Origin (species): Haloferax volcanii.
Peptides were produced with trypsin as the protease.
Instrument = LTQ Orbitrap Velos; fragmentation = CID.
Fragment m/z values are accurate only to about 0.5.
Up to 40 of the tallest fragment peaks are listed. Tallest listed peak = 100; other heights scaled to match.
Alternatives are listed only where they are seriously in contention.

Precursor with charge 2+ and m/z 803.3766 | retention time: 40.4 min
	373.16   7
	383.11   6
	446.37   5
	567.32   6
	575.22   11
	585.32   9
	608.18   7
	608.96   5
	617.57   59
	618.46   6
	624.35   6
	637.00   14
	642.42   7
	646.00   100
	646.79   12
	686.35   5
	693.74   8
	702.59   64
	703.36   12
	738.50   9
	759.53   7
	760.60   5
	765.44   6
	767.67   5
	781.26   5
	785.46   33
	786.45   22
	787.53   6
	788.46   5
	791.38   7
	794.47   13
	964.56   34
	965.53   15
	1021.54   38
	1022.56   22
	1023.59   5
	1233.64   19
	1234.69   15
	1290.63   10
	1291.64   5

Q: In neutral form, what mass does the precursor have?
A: 1604.739 Da = 2 × (m/z − 1.00728).

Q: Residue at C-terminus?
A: The residue is arginine (R).

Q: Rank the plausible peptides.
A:
* SDLGPDGPEYETVAR | 99%

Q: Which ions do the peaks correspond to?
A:
b4	373.16
y4	446.37
b6-H2O	567.32
y5	575.22
b6	585.32
y11++	617.57
b7-H2O	624.35
y12-H2O++	637.00
b7	642.42
y12++	646.00
y13++	702.59
y6	738.50
precursor-H2O++	794.47
y8	964.56
y8 isotope	965.53
y9	1021.54
y9 isotope	1022.56
y11	1233.64
y11 isotope	1234.69
y12	1290.63
y12 isotope	1291.64